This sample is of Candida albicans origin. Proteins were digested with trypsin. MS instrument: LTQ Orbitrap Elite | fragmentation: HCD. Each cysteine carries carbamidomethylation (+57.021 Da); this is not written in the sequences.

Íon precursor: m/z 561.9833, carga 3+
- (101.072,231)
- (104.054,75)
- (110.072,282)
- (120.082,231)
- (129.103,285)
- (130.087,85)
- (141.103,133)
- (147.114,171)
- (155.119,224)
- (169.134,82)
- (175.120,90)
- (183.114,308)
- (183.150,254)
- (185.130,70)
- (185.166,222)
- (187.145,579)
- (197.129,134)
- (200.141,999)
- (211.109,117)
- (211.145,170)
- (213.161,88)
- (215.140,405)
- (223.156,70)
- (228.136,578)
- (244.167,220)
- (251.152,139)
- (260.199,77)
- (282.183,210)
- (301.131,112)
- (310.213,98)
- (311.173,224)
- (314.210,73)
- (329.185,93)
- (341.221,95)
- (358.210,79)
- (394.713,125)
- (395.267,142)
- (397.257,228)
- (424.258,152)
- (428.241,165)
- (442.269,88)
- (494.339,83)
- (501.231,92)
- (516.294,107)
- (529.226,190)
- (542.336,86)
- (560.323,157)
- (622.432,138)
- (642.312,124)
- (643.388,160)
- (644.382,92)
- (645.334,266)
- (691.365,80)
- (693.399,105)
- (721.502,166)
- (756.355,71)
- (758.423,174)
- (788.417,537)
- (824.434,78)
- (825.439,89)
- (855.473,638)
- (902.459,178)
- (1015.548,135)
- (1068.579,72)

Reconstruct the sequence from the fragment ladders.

The precursor sits at m/z 561.9833 with charge 3+, so the neutral mass is 1682.928 Da.

The y series goes from the C-terminus, and its starting value is water plus a proton (19.018):
y1 147.114: +128.096 = K
y2 260.199: +113.085 = L/I
y3 397.257: +137.058 = H
y4 560.323: +163.066 = Y
y5 691.365: +131.042 = M
y6 788.417: +97.052 = P
y7 902.459: +114.042 = N
y8 1015.548: +113.089 = L/I
Spacing between the final y ion and MH+: 668.39 = a gap, left open

b series, N-terminal end first, starting from the mass of a proton (1.007):
b2 228.136: +227.129 = maybe A + R, or L/I + N, or Q + V; order not shown
b3 329.185: +101.049 = T
b4 442.269: +113.084 = L/I

b 442.269 plus y 1015.548 differs from the neutral mass plus two protons by 227.13 = maybe A + R, or L/I + N, or Q + V; order not shown

From these steps alone: <gap 227.129>TL<gap 227.13>LNPMYHLK. Leu and Ile weigh the same, so both are written L.

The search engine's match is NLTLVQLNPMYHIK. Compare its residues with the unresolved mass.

227.129 = NL (calculated 227.127)
227.13 = VQ (calculated 227.127)
The peptide's calculated mass is 1682.918 Da.

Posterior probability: 99%
Peak assignments: 101.072 is Imm-Q, 104.054 is Imm-M, 110.072 is Imm-H, 129.103 is y1-H2O, 130.087 is y1-NH3, 147.114 is y1, 200.141 is a2, 211.109 is b2-NH3, 228.136 is b2, 260.199 is y2, 311.173 is b3-H2O, 314.210 is internal TLV, 329.185 is b3, 341.221 is internal LVQ, 394.713 is y6++, 397.257 is y3, 424.258 is b4-H2O, 442.269 is b4, 529.226 is internal PMYH, 560.323 is y4, 642.312 is internal PMYHI, 691.365 is y5, 788.417 is y6, 902.459 is y7, 1015.548 is y8